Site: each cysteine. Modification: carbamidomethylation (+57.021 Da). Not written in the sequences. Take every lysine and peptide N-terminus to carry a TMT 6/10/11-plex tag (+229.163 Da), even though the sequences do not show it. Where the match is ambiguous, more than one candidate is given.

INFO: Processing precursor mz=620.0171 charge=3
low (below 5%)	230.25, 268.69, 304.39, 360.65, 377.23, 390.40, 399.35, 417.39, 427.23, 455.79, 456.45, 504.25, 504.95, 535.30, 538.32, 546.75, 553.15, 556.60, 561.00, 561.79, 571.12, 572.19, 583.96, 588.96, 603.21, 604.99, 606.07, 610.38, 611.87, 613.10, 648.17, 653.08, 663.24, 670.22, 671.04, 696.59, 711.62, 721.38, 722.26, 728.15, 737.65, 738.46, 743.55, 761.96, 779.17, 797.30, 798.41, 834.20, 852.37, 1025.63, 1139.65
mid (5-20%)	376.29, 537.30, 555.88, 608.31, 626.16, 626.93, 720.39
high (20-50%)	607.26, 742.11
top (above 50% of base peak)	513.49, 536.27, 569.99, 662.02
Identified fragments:
mz,ion
304.39,y3^2
360.65,y4^2
376.29,y1
377.23,y1 iso1
399.35,b5^2
455.79,b6^2
504.25,b7-18^2
513.49,b7^2
536.27,y2
561.00,b8-18^2
569.99,b8^2
607.26,y3
608.31,y3 iso1
626.16,b9^2
653.08,b10-18^2
662.02,b10^2
720.39,y4
721.38,y4 iso1
742.11,b11^2
Ranking: {"HTPTMLDLLACK": "99%"}
Matched intensity: 79% | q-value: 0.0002 | Protein's organism: Paratrimastix pyriformis | Order not shown by the fragments: H1-M5

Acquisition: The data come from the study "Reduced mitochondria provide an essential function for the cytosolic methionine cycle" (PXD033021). Biological source: Paratrimastix pyriformis. Sample details: material: cells; tmt channels: differential centrifugation subcellular fractions (LOPIT). Protease: trypsin. The peptide ions were fragmented by CID; the mass spectrometer was Orbitrap Fusion. MS2 resolution: low (0.5 m/z tolerance).